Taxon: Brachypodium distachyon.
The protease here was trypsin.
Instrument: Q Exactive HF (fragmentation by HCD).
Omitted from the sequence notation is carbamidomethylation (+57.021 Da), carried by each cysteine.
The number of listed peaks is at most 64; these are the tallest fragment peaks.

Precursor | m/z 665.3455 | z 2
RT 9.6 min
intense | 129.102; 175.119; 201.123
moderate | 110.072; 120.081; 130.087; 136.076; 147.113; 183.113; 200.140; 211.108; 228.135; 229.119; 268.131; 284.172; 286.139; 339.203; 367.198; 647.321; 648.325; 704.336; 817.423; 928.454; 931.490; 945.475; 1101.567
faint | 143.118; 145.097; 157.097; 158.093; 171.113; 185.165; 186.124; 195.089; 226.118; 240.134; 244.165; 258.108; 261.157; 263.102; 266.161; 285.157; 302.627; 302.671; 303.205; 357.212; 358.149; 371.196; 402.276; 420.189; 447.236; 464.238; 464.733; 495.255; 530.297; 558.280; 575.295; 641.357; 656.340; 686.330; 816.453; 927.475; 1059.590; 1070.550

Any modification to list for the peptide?
Negative.

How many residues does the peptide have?
It contains 11 residues.

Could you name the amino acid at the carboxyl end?
Lysine, written K.

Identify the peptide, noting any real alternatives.
EVGVQLEQYHK
Confidence in the match: 0.99
Runners-up: none in contention

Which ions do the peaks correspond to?
  110.072 immonium H
  129.102 y(1)-H2O
  130.087 y(1)-NH3
  136.076 immonium Y
  147.113 y(1)
  157.097 internal-VG
  200.140 internal-VQ-CO
  201.123 a(2)
  211.108 b(2)-H2O
  228.135 internal-VQ
  229.119 b(2)
  258.108 internal-EQ
  266.161 y(2)-H2O
  268.131 b(3)-H2O
  284.172 y(2)
  285.157 internal-GVQ
  286.139 b(3)
  367.198 b(4)-H2O
  447.236 y(3)
  464.238 y(7)-H2O²⁺
  464.733 y(7)-NH3²⁺
  495.255 b(5)-H2O
  575.295 y(4)
  656.340 parent-H2O²⁺
  686.330 y(5)-H2O
  704.336 y(5)
  817.423 y(6)
  927.475 y(7)-H2O
  928.454 y(7)-NH3
  945.475 y(7)
  1101.567 y(9)

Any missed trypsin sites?
No.

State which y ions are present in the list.
y1, y2, y3, y4, y5, y6, y7 and y9.

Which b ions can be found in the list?
b2 and b3.